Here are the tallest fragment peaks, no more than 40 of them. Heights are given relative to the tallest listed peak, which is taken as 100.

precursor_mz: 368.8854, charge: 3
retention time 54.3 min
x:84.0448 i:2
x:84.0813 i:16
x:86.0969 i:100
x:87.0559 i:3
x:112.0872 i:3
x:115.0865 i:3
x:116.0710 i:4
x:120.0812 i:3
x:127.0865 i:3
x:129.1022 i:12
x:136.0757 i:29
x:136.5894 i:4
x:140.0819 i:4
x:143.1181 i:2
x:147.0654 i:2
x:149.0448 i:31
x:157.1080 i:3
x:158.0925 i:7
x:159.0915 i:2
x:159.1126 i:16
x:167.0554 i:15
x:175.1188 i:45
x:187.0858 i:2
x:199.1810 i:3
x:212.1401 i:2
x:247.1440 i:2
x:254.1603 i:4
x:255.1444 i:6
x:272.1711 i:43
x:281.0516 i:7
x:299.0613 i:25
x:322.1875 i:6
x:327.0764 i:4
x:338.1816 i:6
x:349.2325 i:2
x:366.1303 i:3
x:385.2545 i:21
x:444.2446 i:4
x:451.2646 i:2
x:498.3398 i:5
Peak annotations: Imm-K-NH3 at 84.0813 | Imm-L/I at 86.0969 | Imm-R-NH3 at 112.0872 | Imm-Y at 136.0757 | y2 2+ at 136.5894 | y1-H2O at 157.1080 | y1-NH3 at 158.0925 | y1 at 175.1188 | y2-H2O at 254.1603 | y2-NH3 at 255.1444 | y2 at 272.1711 | internal SDY at 366.1303 | y3 at 385.2545 | b4 at 444.2446 | y4 at 498.3398
Call: KLSDYLLPR (0.99)
Molecular formula: C51H85N13O14; Mass error: +0.4 ppm; Matched intensity: 64%; Taxon: Priestia megaterium; Order not shown by the fragments: K1-D4

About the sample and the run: Taxon: Priestia megaterium NBRC 15308 = ATCC 14581. Sample details: strain: NBRC 15308 (ATCC 14581). Protease used: trypsin. The data come from Q Exactive.